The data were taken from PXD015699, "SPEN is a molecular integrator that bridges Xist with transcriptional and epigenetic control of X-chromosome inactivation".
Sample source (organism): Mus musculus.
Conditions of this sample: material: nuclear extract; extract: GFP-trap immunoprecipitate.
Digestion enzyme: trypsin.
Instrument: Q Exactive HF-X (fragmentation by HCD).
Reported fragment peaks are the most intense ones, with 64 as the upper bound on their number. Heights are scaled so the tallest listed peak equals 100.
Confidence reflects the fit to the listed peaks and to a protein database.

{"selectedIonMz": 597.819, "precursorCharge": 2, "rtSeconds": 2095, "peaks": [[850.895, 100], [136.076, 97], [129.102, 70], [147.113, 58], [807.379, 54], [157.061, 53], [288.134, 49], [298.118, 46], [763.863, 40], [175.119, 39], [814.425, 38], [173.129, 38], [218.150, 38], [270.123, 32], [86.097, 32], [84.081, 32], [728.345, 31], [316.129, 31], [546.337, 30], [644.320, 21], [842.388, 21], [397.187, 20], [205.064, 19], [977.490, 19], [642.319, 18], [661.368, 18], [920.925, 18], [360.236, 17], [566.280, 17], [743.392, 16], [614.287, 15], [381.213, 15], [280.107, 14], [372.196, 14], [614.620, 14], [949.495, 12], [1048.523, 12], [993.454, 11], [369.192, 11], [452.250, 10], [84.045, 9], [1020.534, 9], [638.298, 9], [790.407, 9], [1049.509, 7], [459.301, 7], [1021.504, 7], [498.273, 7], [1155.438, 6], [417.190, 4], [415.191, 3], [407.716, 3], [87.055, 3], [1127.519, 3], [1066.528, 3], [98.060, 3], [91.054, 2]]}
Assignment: RMENLVAYAK
Certainty: 99%
Lower-ranked matches: none found
Modified residues: none
Elemental formula: C52H87N15O15S
Calculated monoisotopic mass: 1193.6227 Da
Explained intensity: 39%
Residues the ladder does not order: R1-E3, N4-L5
Ion assignments: {"imm. Y": 136.076, "y1-H2O": 129.102, "y1": 147.113, "b7": 814.425, "y2": 218.150, "imm. L/I": 86.097, "imm. K-NH3": 84.081, "b5": 644.320, "b8": 977.490, "b6": 743.392, "y3": 381.213, "b6²⁺": 372.196, "a8": 949.495, "b9": 1048.523, "y4": 452.250, "imm. E-H2O": 84.045, "a9": 1020.534, "y9-NH3": 1021.504, "b3": 417.190, "b7²⁺": 407.716, "imm. N": 87.055}